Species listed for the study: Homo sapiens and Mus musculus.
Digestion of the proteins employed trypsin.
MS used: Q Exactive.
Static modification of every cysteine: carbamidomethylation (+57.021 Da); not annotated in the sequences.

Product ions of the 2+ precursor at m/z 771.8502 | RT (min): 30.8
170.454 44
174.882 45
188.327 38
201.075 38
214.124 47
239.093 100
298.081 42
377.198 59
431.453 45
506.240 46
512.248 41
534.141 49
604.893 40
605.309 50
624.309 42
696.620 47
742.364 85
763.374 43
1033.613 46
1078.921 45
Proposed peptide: STSATDTHHVEMAR - 90%
Mods: none
Molecular formula: C61H99N21O24S
Intensity explained: 24%
Bond coverage: 4 of 13
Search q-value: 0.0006
Protein match: Branched-chain alpha-ketoacid dehydrogenase kinase (BCKDK, O14874)
Residues: 31-44
Precursor neutral mass: 1541.686 Da
What each peak is: 377.198 y3; 506.240 y4; 605.309 y5; 742.364 y6